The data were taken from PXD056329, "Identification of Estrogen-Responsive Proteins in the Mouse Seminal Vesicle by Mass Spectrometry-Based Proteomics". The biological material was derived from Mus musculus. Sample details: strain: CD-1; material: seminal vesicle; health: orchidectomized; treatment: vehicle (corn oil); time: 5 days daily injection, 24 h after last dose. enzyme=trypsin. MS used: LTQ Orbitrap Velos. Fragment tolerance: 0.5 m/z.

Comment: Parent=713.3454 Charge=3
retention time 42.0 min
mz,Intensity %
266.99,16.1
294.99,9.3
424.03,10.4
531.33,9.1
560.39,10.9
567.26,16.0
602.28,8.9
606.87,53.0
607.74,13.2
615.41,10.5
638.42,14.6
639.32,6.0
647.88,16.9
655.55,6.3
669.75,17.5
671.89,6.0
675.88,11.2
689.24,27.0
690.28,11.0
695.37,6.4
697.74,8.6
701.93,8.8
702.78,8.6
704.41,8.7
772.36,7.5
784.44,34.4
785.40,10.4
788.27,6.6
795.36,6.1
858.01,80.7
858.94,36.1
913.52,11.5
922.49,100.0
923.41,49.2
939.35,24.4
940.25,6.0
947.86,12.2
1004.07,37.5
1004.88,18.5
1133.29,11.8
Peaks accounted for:
531.33	y4
689.24	y6 +SA
788.27	y7 +V
560.39	y10^2 +PSF
638.42	y11^2 +R
784.44	y13^2 +EY
858.01	y14^2 +F
922.49	y15^2 +E
615.41	y15^3
1004.07	y16^2 +Y
669.75	y16^3
294.99	b2 +MY
424.03	b3 +E
675.88	b10^2
947.86	b15^2
913.52	y15-H2O^2
795.36	b13-H2O^2
266.99	a2
602.28	y5 or b9^2
690.28	y6 iso1
Hits:
  MYEFEYRPSFVSAMRPK	99%
Formula: C98H144N24O26S2
Precursor mass error: +0.9 ppm
Explained intensity: 58%
Bonds covered: 10 of 16
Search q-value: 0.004
Protein match: Carboxylesterase 1D (Ces1d, Q8VCT4)
Residues: 444-460
Precursor neutral mass: 2137.014 Da
Specificity: one end was not made by the enzyme